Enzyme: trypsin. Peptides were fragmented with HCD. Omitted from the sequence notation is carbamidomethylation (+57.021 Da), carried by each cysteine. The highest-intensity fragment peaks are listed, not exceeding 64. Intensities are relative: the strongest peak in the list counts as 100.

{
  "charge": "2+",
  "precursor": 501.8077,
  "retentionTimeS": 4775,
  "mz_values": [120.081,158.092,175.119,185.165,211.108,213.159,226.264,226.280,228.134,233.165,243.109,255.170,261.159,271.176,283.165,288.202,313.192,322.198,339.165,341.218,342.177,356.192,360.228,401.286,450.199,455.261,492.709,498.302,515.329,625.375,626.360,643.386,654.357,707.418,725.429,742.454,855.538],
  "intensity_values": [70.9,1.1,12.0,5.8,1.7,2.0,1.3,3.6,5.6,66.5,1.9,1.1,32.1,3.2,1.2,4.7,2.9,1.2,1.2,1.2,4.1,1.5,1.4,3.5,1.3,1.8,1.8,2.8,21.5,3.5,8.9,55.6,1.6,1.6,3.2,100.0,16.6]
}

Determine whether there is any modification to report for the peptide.
None to report.

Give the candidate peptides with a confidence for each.
FLVQNILR
How sure: very strong

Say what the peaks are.
120.08 [imm. F]; 158.09 [y1-NH3]; 175.12 [y1]; 185.17 [int. LV-CO]; 213.16 [int. LV]; 228.13 [int. VQ]; 233.17 [a2]; 243.11 [int. QN]; 261.16 [b2]; 271.18 [y2-NH3]; 288.20 [y2]; 322.20 [y5^2]; 341.22 [int. LVQ]; 342.18 [int. VQN]; 356.19 [int. QNI]; 360.23 [b3]; 401.29 [y3]; 455.26 [int. LVQN]; 498.30 [y4-NH3]; 515.33 [y4]; 626.36 [y5-NH3]; 643.39 [y5]; 725.43 [y6-NH3]; 742.45 [y6]; 855.54 [y7]